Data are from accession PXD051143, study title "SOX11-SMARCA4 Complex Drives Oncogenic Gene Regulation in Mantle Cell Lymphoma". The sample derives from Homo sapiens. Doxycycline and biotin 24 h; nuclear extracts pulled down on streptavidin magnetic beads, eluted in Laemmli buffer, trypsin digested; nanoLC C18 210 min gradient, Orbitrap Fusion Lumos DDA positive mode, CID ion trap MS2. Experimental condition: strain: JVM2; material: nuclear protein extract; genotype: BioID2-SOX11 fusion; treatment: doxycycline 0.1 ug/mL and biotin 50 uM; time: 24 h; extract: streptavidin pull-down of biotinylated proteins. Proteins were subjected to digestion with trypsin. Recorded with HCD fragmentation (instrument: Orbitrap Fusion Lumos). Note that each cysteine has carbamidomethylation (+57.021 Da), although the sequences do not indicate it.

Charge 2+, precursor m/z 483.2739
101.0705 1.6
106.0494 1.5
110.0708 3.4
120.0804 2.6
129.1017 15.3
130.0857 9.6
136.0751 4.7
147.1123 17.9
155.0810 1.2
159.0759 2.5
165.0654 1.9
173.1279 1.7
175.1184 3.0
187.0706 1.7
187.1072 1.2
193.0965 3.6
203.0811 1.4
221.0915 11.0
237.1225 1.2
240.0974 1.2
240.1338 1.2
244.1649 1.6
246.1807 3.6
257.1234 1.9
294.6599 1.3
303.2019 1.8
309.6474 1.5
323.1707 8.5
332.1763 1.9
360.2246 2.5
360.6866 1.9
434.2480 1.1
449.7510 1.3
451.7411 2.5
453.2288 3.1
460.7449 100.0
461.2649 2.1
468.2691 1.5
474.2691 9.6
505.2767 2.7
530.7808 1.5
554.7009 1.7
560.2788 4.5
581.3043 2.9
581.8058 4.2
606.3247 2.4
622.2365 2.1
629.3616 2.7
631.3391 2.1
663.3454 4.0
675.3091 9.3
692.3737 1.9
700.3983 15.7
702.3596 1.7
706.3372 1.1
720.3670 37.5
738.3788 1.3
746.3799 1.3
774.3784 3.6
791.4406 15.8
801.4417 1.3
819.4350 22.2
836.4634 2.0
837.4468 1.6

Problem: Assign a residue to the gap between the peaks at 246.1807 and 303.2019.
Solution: Gap 57.0212: glycine (G), residue mass 57.0215.

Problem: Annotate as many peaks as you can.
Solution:
147.1123,y1 +K
246.1807,y2 +V
303.2019,y3 +G
360.2246,y4 +G
606.3247,b5
663.3454,b6 +G
332.1763,b6²⁺
720.3670,b7 +G
360.6866,b7²⁺
819.4350,b8 +V
129.1017,y1-H2O
130.0857,y1-NH3
294.6599,b5-H2O²⁺
323.1707,b6-H2O²⁺
702.3596,b7-H2O
692.3737,a7
791.4406,a8
474.2691,prec-H2O²⁺
101.0705,immonium Q
136.0751,immonium Y

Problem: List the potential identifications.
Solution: VQKYSGGVK
Posterior probability: 90%